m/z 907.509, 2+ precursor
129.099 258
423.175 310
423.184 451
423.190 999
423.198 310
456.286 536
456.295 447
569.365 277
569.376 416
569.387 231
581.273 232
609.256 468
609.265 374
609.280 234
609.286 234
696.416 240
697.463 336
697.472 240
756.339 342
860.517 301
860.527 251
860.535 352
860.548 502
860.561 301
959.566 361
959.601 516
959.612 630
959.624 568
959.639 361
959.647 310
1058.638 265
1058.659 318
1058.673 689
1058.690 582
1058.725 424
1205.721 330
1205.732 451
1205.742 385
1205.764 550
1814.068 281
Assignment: [-17.0265]-QPVDWFVVYKLPALR [0.99]
Mods: cyclisation to pyroglutamate on the N-terminus
Molecular formula: C90H132N20O20
Intensity explained: 33%
Bond coverage: 8 of 14
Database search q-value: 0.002
From protein: Deoxyribonuclease-2-alpha (DNASE2, O00115)
Location: 25-39
Order not shown by the fragments: Q1-D4, P12-R15
Ion assignments: 456.295 = y4 | 569.376 = y5 | 697.472 = y6 | 860.535 = y7 | 959.601 = y8 | 1058.673 = y9 | 1205.742 = y10 | 696.416 = y11(2+) | 423.190 = b4 | 609.265 = b5 | 756.339 = b6 | 581.273 = a5

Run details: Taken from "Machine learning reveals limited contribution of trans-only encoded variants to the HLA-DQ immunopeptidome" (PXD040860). Biological source: Homo sapiens. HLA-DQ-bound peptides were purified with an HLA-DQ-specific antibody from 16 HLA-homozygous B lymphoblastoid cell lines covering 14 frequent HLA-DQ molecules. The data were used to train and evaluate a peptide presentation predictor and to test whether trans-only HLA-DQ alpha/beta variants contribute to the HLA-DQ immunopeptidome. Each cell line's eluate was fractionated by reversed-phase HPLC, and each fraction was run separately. Sample conditions: run type: fraction series; strain: IHW09043; material: HLA-homozygous B lymphoblastoid cells; medium: RPMI with 15% fetal bovine serum and sodium pyruvate; extract: HLA-DQ-bound peptides (SPVL3 antibody affinity eluate); fraction: RP-HPLC fraction 26. Enzyme field: none; sample not digested. Instrument | TripleTOF 5600.